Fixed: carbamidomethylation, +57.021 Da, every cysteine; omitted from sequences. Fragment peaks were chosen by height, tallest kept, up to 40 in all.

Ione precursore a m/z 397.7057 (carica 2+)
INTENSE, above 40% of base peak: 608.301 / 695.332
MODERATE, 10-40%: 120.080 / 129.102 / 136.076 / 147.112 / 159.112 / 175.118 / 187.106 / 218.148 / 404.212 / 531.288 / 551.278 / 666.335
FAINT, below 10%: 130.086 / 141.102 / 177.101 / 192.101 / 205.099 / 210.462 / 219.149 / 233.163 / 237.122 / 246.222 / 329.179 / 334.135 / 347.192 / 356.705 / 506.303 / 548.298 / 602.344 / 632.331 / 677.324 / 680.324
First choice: VSGFGEAK
Chance of being right: 99%
Modified residues: none | Elemental formula: C35H55N9O12 | Theoretical neutral mass: 793.3970 Da | Share of listed intensity explained: 71% | Backbone bonds with an ion: 7 of 7 | Protein match: Guanyl-specific ribonuclease pgl-1 (pgl-1, Q9TZQ3) | Protein positions: 649-656 | Protein's organism: Caenorhabditis elegans | Precursor neutral mass: 793.397 Da | Stretches of unproven order: none
Peak identities:
- y7+, 695.332
- y6+, 608.301
- immonium F, 120.080
- y1-H2O+, 129.102
- a2+, 159.112
- y2+, 218.148
- b2+, 187.106
- y4+, 404.212
- y1+, 147.112
- y5+, 551.278
- internal FGE, 334.135
- y3-H2O+, 329.179
- y7-H2O+, 677.324
- y3+, 347.192
- y1-NH3+, 130.086

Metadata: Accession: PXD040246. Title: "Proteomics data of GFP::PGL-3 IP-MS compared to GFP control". The sample comes from Caenorhabditis elegans. Embryo extracts incubated with GFP-Trap beads, washed, boiled in SDS buffer, SDS-PAGE and in-gel digestion; nanoLC (C18, 73-min gradient) on Orbitrap Exploris 480 with FAIMS Pro (CV -45/-65), DDA, label-free quantification. Recorded for this sample: material: embryos; treatment: heat stress (26 °C); extract: GFP-Trap immunoprecipitation. Peptides were produced with trypsin as the protease. MS2 spectra: HCD, acquired on Orbitrap Exploris 480.